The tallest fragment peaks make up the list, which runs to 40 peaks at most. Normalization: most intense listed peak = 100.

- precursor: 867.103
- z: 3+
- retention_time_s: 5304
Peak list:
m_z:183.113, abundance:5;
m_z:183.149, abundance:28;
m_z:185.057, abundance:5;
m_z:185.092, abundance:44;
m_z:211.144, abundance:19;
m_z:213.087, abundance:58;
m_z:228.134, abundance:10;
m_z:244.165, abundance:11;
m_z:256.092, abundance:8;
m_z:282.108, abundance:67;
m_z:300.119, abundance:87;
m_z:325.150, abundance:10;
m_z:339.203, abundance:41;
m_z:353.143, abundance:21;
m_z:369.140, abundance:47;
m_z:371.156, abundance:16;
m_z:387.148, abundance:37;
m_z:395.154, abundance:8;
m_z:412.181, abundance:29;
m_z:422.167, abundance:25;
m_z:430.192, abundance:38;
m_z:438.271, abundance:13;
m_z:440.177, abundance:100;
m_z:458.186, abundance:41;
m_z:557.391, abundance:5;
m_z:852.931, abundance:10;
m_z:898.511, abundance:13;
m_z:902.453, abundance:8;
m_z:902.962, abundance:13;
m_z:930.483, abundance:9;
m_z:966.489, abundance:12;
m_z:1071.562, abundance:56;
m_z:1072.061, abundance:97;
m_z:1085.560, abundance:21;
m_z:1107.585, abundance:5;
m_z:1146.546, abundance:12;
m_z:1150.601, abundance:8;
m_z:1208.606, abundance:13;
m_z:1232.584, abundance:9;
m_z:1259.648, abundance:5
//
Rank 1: SPDSAPLQVMAC(cam)ENAIGATELLRR
Posterior probability: 0.90
Intensity explained: 82%
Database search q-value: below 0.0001
Observed mass: 2598.287 Da
Stretches of unproven order: S1-P2, P6-L7, M10-E20, L21-R24
Peak annotations:
- 557.391: y4
- 852.931: y15^2+
- 902.453: y16^2+
- 966.489: y17^2+
- 1071.562: y19^2+
- 1150.601: y21^2+
- 185.092: b2
- 300.119: b3
- 387.148: b4
- 458.186: b5
- 898.511: y8-NH3
- 282.108: b3-H2O
- 369.140: b4-H2O
- 440.177: b5-H2O
- 430.192: a5
- 183.149: internal PL-CO
- 211.144: internal PL
- 213.087: internal PD
- 228.134: internal QV
- 339.203: internal PLQ
- 371.156: internal PDSA
- 438.271: internal PLQV
- 902.962: y16^2+ 13C
- 1072.061: y19^2+ 13C

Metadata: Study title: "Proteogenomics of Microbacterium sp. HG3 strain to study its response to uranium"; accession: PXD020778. The sample was prepared from Microbacterium sp. The sample: strain: HG3. The peptides result from digestion with trypsin. Instrument = Q Exactive HF.